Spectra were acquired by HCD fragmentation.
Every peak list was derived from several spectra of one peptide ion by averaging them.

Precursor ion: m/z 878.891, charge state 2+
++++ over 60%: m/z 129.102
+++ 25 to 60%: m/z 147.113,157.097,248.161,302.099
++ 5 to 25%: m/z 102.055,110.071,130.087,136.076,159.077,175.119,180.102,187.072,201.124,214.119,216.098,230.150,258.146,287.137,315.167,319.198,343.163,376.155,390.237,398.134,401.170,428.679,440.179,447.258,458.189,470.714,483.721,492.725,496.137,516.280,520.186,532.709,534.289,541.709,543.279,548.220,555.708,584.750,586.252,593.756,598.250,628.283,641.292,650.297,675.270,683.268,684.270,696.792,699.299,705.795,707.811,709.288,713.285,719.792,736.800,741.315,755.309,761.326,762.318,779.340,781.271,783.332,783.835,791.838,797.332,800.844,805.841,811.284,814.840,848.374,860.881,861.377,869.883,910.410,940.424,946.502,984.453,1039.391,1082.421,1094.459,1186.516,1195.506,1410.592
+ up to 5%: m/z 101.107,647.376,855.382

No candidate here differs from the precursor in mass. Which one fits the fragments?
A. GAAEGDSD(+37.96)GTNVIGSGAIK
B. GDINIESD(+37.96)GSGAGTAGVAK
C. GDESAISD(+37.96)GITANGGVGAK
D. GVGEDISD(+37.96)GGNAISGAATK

GVGEDISD(+37.96)GGNAISGAATK, choice D. b and y ions matched in the spectrum: 3 for A, 1 for B, 2 for C and 19 for D.

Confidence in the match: 0.99
Peak assignments: 101.107 K immonium | 102.055 E immonium | 129.102 a2 | 130.087 y1-NH3 | 147.113 y1 | 157.097 b2 | 159.077 int GE-CO | 187.072 int GE | 201.124 int IS | 214.119 b3 | 216.098 int SGA | 230.150 y2-H2O | 248.161 y2 | 258.146 int ISG | 287.137 int SGAA | 302.099 int GED | 315.167 a4 | 319.198 y3 | 343.163 b4 | 390.237 y4 | 401.170 int VGED | 440.179 b5-H2O | 447.258 y5 | 458.189 b5 | 516.280 y6-H2O | 534.289 y6 | 584.750 y13-H2O++ | 593.756 y13++ | 641.292 y14-H2O++ | 647.376 y7 | 650.297 y14++ | 699.299 y15-NH3++ | 707.811 y15++ | 791.838 y17-H2O++ | 800.844 y17++ | 811.284 b8 | 869.883 precursor-H2O++ | 946.502 y11 | 1039.391 b11 | 1186.516 y13